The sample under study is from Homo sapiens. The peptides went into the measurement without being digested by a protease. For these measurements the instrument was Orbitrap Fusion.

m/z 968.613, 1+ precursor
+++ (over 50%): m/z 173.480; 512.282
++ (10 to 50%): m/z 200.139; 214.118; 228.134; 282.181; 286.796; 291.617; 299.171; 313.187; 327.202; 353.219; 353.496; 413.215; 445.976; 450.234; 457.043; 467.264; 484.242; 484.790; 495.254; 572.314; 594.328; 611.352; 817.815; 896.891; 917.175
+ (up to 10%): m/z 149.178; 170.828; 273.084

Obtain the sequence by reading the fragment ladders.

The precursor ion at m/z 968.613 carries charge 1+, so its neutral mass is 967.606 Da.

b ladder (N-terminus first), start = proton (1.007):
b2 228.134: +227.127 = a gap, perhaps A + R, or L/I + N, or Q + V
b3 299.171: +71.037 = A
b4 413.215: +114.044 = N
b5 512.282: +99.067 = V
b6 611.352: +99.070 = V
The last b ion falls 339.25 short of MH+ minus water, which corresponds to a gap (residues unknown)

Sequence with mass gaps: {227.127}ANVV{339.25}.

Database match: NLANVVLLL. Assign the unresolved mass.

Gap 227.127 -> NL (227.127)
Gap 339.25 -> LLL (339.252)
Whole peptide: calculated 967.607 Da, measured 967.606.

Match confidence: confident
Fragment annotation: 512.282 is b5; 228.134 is b2; 413.215 is b4; 495.254 is b5-NH3; 299.171 is b3; 611.352 is b6; 594.328 is b6-NH3; 200.139 is a2; 313.187 is internal NVV; 214.118 is internal NV